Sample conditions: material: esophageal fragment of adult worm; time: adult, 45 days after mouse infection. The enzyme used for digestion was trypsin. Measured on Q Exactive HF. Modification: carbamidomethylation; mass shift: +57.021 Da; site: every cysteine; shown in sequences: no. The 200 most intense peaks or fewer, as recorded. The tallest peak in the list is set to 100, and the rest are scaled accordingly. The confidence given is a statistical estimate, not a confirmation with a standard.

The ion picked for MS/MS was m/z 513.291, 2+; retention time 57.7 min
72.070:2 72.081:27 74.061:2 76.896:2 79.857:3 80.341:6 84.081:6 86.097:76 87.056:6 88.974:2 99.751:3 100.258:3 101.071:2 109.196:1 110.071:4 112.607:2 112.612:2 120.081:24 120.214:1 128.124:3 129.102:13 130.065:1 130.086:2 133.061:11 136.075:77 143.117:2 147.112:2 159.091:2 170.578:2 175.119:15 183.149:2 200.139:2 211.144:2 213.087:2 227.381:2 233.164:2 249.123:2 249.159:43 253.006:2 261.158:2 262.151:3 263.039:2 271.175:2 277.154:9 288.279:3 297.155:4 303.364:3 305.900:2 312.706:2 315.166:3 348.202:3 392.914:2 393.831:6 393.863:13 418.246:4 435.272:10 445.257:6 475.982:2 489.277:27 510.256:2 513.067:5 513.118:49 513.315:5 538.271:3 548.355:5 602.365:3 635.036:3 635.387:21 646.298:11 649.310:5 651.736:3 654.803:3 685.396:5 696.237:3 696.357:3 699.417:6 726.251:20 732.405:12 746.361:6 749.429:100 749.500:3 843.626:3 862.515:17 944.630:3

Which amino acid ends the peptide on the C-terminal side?
R, arginine.

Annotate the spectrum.
* 175.119 = y1
* 435.272 = y3
* 548.355 = y4
* 635.387 = y5
* 749.429 = y6
* 862.515 = y7
* 277.154 = b2
* 271.175 = y2-17
* 418.246 = y3-17
* 732.405 = y6-17
* 249.159 = a2
* 233.164 = int(IF-28)
* 261.158 = int(IF)
* 297.155 = int(LNS-18)
* 315.166 = int(LNS)
* 86.097 = Imm-L/I
* 87.056 = Imm-N
* 120.081 = Imm-F
* 136.075 = Imm-Y

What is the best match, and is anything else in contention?
YLNSIFLR (very high)

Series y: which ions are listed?
y1, y3, y4, y5, y6 and y7.

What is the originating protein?
Uncharacterized protein (A0A3Q0KKE5), residues 80 to 87.

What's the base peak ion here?
m/z 749.429 is assigned as y6, that is, the last 6 residues (NSIFLR), charge 1+.

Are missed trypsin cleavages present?
There are none.